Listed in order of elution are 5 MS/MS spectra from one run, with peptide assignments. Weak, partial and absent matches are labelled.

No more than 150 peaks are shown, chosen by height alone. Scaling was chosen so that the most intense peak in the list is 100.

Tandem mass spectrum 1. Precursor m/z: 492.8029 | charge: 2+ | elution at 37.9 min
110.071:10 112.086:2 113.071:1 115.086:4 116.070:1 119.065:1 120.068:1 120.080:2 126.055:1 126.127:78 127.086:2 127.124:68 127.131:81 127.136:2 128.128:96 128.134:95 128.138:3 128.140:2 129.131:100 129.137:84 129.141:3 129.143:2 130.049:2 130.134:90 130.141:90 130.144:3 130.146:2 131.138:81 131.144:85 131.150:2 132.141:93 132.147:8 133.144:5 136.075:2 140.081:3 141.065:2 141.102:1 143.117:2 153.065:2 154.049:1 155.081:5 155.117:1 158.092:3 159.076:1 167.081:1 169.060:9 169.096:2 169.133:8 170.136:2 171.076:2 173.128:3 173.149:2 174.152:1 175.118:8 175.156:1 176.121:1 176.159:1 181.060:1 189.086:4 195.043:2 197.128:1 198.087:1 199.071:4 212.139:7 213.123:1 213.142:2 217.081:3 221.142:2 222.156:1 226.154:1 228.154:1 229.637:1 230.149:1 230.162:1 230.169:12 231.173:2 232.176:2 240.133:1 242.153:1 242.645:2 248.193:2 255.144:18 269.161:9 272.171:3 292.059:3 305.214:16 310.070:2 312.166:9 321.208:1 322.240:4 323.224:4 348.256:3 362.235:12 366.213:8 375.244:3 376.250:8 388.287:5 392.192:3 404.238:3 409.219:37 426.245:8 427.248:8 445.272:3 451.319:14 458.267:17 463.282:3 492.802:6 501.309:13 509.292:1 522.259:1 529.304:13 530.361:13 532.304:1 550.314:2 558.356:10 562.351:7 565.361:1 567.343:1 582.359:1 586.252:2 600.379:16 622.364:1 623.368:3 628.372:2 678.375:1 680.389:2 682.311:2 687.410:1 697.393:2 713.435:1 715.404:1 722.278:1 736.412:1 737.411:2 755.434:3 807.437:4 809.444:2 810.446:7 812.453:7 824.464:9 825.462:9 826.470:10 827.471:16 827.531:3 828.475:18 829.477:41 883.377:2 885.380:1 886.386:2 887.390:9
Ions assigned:
112.086 → R-NH3 immonium
126.127 → reporter ion
127.124 → reporter ion
127.131 → reporter ion
127.136 → reporter ion
128.128 → reporter ion
128.134 → reporter ion
128.138 → reporter ion
128.140 → reporter ion
129.131 → reporter ion
129.137 → reporter ion
129.141 → reporter ion
129.143 → reporter ion
130.134 → reporter ion
130.141 → reporter ion
130.144 → reporter ion
130.146 → reporter ion
131.138 → reporter ion
131.144 → reporter ion
131.150 → reporter ion
132.141 → reporter ion
132.147 → reporter ion
133.144 → reporter ion
158.092 → y(1)-NH3
175.118 → y(1)
176.121 → y(1) 13C
255.144 → y(2)-NH3
272.171 → y(2)
305.214 → intact tag
312.166 → y(3)-NH3
362.235 → b(1)
409.219 → y(4)-NH3
426.245 → y(4)
530.361 → a(3)
558.356 → b(3)
622.364 → y(6)
623.368 → y(6) 13C
ID: [TMTpro]-GPVPGPR via the M+1 peak
ID confidence: very likely
Mods: a TMTpro tag on the N-terminus
Bonds covered: 4 of 6
Precursor neutral mass: 983.591 Da (M+1 peak)

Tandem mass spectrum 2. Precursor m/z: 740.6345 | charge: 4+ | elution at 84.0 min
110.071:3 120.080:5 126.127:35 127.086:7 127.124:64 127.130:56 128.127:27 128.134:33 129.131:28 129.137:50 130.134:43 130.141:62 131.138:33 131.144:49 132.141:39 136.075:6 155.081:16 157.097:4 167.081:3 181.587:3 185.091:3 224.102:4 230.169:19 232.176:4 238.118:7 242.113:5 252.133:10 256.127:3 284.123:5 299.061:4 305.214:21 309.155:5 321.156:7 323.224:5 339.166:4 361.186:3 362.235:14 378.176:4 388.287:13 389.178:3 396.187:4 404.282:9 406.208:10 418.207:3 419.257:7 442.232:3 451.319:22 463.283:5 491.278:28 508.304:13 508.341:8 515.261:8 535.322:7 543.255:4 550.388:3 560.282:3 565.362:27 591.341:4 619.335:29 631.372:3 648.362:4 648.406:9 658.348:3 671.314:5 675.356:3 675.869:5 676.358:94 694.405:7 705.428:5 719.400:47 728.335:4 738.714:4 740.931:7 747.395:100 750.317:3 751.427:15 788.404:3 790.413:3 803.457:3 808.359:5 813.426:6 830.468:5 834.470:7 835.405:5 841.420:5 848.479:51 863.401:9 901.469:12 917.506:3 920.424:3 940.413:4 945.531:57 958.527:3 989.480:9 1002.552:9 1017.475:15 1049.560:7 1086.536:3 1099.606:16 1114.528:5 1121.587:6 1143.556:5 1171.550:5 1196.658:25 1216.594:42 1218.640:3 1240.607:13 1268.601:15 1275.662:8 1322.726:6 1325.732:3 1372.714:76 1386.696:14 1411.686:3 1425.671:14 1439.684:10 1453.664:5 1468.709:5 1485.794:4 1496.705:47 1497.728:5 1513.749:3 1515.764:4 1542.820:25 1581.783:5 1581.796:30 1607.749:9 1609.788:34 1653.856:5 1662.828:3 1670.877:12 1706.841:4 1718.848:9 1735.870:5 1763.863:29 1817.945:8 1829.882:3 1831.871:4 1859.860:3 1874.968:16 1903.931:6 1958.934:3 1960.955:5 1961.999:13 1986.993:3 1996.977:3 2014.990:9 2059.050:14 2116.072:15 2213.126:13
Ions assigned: no assignments
ID: not identified
Precursor neutral mass: 2958.509 Da

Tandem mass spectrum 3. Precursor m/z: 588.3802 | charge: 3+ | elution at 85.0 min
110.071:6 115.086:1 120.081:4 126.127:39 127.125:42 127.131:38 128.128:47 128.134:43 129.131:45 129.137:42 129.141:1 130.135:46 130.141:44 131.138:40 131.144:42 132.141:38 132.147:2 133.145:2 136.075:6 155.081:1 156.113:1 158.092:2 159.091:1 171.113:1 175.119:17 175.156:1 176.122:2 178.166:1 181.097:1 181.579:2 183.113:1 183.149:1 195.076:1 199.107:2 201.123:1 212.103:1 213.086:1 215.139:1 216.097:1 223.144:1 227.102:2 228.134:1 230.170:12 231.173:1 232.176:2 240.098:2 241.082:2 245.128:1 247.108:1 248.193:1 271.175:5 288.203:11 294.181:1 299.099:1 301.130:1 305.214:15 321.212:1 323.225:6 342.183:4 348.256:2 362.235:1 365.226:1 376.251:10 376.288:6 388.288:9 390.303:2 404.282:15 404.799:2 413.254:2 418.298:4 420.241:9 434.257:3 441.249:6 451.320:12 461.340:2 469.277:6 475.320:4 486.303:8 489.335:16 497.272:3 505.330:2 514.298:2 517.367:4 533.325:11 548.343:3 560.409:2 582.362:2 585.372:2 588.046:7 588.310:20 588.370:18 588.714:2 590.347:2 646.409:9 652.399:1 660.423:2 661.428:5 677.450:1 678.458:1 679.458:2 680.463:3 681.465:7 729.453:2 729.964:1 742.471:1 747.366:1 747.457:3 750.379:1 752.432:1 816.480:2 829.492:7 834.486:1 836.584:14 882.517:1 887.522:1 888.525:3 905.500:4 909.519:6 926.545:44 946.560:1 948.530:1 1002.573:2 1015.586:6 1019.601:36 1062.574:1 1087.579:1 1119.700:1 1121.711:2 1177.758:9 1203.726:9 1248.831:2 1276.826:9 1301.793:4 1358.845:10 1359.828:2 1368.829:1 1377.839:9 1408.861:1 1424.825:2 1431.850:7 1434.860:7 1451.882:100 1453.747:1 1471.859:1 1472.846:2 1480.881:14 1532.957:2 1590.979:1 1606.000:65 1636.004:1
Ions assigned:
120.081 → F immonium
126.127 → reporter ion
127.125 → reporter ion
127.131 → reporter ion
128.128 → reporter ion
128.134 → reporter ion
129.131 → reporter ion
129.137 → reporter ion
129.141 → reporter ion
130.135 → reporter ion
130.141 → reporter ion
131.138 → reporter ion
131.144 → reporter ion
132.141 → reporter ion
132.147 → reporter ion
133.145 → reporter ion
158.092 → y(1)-NH3
175.119 → y(1)
176.122 → y(1) 13C
271.175 → y(2)-NH3
288.203 → y(2)
305.214 → intact tag
342.183 → internal-PPF
376.288 → a(1)
404.282 → b(1)
441.249 → internal-PPFV
469.277 → y(4)-NH3
486.303 → y(4)
585.372 → y(5)
588.046 → prec^3
729.453 → b(8)-NH3^2
829.492 → y(7)
836.584 → b(2)
909.519 → y(8)-NH3
926.545 → y(8)
1177.758 → b(5)
1248.831 → a(6)
1276.826 → b(6)
1358.845 → y(9)
ID: [TMTpro]-VK[TMTpro]PPFVPTIR via the M+1 peak
ID confidence: near certain
Mods: a TMTpro tag on the N-terminus and a TMTpro tag on K2
Bonds covered: 7 of 9
Precursor neutral mass: 1762.119 Da (M+1 peak)

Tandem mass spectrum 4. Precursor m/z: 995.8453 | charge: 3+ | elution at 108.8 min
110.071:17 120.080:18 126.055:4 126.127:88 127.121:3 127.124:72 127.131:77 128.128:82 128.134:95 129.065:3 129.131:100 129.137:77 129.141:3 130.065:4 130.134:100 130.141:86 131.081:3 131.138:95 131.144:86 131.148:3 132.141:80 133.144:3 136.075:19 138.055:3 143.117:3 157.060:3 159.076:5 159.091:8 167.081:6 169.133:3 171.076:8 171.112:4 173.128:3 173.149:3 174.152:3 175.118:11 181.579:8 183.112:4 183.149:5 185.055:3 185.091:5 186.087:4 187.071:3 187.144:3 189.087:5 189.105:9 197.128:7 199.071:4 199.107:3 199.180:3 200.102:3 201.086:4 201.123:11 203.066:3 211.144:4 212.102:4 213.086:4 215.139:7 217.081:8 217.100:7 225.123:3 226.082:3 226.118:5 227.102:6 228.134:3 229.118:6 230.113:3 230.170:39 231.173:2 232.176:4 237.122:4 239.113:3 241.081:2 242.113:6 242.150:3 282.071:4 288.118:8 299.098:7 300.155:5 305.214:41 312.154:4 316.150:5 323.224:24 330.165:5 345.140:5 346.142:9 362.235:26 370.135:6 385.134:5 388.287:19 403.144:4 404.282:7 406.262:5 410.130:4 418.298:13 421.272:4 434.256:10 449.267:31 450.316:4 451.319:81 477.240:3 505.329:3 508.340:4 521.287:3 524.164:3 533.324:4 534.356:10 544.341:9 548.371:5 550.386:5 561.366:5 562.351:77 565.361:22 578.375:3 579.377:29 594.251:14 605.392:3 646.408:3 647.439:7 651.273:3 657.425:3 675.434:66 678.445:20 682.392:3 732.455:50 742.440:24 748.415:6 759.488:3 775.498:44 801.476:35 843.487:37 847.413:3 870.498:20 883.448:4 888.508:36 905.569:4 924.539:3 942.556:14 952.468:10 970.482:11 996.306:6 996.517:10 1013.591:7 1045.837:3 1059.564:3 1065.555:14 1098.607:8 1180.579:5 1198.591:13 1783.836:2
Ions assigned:
126.127 → reporter ion
127.121 → reporter ion
127.124 → reporter ion
127.131 → reporter ion
128.128 → reporter ion
128.134 → reporter ion
129.131 → reporter ion
129.137 → reporter ion
129.141 → reporter ion
130.134 → reporter ion
130.141 → reporter ion
131.081 → internal-SA-CO
131.138 → reporter ion
131.144 → reporter ion
131.148 → reporter ion
132.141 → reporter ion
133.144 → reporter ion
136.075 → Y immonium
143.117 → internal-LG-CO
159.076 → internal-SA
171.076 → internal-TS-H2O
171.112 → internal-LG
173.128 → internal-SL-CO
183.112 → internal-SL-H2O
185.055 → internal-DS-H2O
187.071 → internal-AD
187.144 → internal-IT-CO
189.087 → internal-TS
197.128 → internal-IT-H2O
199.071 → internal-SE-H2O
201.086 → internal-EA
201.123 → internal-SL
203.066 → internal-DS
212.102 → internal-SAA-H2O
215.139 → internal-IT
217.081 → internal-SE
229.118 → internal-ID
230.113 → internal-SAA
288.118 → internal-SEA
300.155 → internal-EAV
305.214 → intact tag
312.154 → internal-DIT-H2O
316.150 → internal-SID
330.165 → internal-DIT
345.140 → internal-SAAD
362.235 → b(1)
403.144 → internal-ADSE
421.272 → a(2)
449.267 → b(2)
451.319 → y(1)
534.356 → a(3)
544.341 → b(3)-H2O
561.366 → y(2)-H2O
562.351 → b(3)
579.377 → y(2)
647.439 → a(4)
657.425 → b(4)-H2O
675.434 → b(4)
732.455 → b(5)
742.440 → y(3)
843.487 → y(4)
883.448 → b(6)
924.539 → y(5)-H2O
942.556 → y(5)
952.468 → b(7)-H2O
970.482 → b(7)
1013.591 → y(6)
1065.555 → b(8)-H2O
1180.579 → b(9)-H2O
1198.591 → b(9)
ID: [TMTpro]-GSLLGC[Trioxidation]SIDITSAADSEAVTYQK[TMTpro]
ID confidence: very likely
Mods: a TMTpro tag on the N-terminus, trioxidation on C6 and a TMTpro tag on K23
Precursor error: -0.2 ppm
Bonds covered: 14 of 22
Precursor neutral mass: 2984.514 Da

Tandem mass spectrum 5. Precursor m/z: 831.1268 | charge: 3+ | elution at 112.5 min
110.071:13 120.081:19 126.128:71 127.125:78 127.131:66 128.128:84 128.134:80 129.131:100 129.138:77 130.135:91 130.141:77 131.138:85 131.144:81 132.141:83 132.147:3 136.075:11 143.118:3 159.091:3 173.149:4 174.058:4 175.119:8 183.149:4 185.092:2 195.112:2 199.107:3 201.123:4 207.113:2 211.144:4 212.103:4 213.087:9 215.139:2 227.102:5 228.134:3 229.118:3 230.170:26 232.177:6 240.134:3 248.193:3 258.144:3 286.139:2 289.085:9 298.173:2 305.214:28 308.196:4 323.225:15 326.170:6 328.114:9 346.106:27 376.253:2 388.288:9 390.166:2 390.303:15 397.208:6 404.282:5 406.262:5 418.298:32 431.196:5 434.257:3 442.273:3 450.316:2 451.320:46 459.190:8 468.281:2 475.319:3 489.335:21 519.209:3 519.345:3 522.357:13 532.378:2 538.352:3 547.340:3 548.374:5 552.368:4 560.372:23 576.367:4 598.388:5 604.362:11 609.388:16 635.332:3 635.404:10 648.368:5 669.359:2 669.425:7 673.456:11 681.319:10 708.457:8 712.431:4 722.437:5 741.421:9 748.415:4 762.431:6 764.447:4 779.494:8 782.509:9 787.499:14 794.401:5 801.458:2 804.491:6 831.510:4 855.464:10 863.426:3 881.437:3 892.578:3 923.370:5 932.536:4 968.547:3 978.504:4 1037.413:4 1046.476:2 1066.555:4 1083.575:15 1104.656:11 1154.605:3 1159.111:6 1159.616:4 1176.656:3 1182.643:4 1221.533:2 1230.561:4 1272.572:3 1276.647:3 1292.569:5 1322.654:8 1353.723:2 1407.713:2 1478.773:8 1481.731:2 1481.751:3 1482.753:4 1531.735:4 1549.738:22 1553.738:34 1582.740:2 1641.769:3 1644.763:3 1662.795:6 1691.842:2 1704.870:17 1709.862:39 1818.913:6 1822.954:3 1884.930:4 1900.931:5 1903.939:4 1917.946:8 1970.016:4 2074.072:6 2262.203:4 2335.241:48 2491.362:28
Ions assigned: no assignments
ID: no reliable match
Precursor neutral mass: 2490.359 Da

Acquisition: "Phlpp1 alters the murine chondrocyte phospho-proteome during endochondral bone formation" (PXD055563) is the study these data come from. The biological source of the sample is Mus musculus. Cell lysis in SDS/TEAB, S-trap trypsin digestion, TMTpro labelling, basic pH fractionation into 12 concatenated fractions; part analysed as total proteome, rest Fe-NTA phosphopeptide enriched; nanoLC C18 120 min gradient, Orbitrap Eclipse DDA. Experimental condition: material: chondrocytes; extract: total protein (unenriched); fraction: 01. Protein digestion was performed with trypsin.